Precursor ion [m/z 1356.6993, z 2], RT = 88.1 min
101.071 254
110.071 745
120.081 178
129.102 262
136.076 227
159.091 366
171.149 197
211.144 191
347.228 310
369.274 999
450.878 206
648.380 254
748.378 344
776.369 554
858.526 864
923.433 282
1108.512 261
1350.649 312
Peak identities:
- 110.071: immonium H
- 120.081: immonium F
- 129.102: y1-H2O
- 159.091: immonium W
- 211.144: int(PL)
- 347.228: y3
- 648.380: y6
- 748.378: a6
- 776.369: b6
- 858.526: y8
- 923.433: b7
- 1108.512: b9
- 1350.649: b11
ID: Q[Ammonia-loss]ILDWHFANLEFANATPLSTLSLK (30%)
Measured neutral mass: 2711.384 Da

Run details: This one is from Homo sapiens. Sample conditions: material: cells; health: clear cell renal cell carcinoma; treatment: anti-PAX8 pull-down. Proteins were subjected to digestion with trypsin. Instrument: Q Exactive, HCD.